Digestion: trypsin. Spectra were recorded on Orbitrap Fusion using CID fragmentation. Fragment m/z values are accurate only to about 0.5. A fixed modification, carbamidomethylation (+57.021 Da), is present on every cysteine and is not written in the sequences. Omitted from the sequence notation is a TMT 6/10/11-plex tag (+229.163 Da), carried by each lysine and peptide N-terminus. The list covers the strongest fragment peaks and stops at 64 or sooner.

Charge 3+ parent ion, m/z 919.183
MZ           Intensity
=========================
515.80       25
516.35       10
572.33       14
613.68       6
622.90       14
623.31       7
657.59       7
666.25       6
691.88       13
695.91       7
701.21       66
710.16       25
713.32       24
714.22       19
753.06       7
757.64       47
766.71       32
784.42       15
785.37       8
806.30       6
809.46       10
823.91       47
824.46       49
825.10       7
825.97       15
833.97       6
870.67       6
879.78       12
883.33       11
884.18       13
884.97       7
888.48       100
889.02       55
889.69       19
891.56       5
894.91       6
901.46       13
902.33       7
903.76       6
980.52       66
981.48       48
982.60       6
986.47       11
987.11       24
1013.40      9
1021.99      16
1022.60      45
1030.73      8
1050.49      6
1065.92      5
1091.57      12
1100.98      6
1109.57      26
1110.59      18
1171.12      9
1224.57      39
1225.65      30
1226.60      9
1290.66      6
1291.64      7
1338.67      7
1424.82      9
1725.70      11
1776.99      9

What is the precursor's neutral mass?
A neutral mass of 2754.527 Da follows from (m/z − 1.00728) × 3.

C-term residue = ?
R, that is, arginine.

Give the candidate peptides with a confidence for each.
KGGTIDITSSIDEPVAPAEGIAR
Match confidence: 99%

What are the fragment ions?
- b6^2, 515.80
- b7^2, 572.33
- b8^2, 622.90
- b10^2, 710.16
- y7, 713.32
- b11-H2O^2, 757.64
- b11^2, 766.71
- y8, 784.42
- b12^2, 824.46
- y9, 883.33
- b13^2, 888.48
- y10, 980.52
- y10 13C, 981.48
- b15^2, 986.47
- b16^2, 1021.99
- b6, 1030.73
- y11-H2O, 1091.57
- y11, 1109.57
- y11 13C, 1110.59
- b19^2, 1171.12
- y12, 1224.57
- y12 13C, 1225.65
- b22^2, 1291.64
- y14, 1424.82

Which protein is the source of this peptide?
Isoaspartyl dipeptidase (iadA, P39377), residues 247 to 269.